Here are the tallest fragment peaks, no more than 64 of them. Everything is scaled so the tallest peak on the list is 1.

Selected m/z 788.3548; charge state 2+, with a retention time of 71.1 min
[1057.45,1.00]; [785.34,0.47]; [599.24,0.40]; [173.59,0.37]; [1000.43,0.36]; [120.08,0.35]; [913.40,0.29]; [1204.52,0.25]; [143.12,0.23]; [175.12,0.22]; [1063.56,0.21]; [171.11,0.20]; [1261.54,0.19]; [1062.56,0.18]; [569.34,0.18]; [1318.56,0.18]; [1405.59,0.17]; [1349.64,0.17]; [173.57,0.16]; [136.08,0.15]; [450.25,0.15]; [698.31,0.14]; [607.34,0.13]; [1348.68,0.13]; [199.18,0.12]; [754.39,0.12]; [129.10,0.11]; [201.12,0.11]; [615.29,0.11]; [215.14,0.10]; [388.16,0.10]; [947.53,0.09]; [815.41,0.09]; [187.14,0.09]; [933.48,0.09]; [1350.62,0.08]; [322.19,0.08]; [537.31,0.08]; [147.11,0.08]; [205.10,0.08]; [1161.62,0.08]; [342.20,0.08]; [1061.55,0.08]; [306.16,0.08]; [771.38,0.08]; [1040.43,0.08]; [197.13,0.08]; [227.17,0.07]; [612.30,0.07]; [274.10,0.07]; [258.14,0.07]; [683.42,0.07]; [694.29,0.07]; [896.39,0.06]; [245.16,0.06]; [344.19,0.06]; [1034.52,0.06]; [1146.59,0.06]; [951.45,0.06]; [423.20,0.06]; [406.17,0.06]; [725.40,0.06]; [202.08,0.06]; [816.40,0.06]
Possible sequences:
  GLSGGFGSQSVC(+45.99)GAFR (0.99)
Calculated monoisotopic mass: 1574.6970 Da
Error: -1.2 ppm
Backbone bonds with an ion: 13 of 15
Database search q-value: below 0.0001
Neutral mass: 1574.695 Da
Order taken from the database: G1-L2, G13-A14
Fragment annotation:
120.08,F immonium
143.12,a2
171.11,b2
175.12,y1
201.12,int. LS
202.08,int. SGG
205.10,int. GF
258.14,b3
322.19,y2
450.25,y4
599.24,y5
694.29,y14-18^2
698.31,y6
785.34,y7
913.40,y8
1000.43,y9
1040.43,y10-17
1057.45,y10
1204.52,y11
1261.54,y12
1318.56,y13
1405.59,y14

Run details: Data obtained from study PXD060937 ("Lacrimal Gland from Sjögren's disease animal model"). The sample under study is from Mus musculus. The sample: material: lacrimal gland; strain: BALB/c; health: healthy control; time: 38 weeks of age; extract: urea lysate, S-Trap tryptic digest. Proteins were cut into peptides with trypsin. Spectra were acquired by HCD fragmentation; the instrument was Orbitrap Fusion ETD.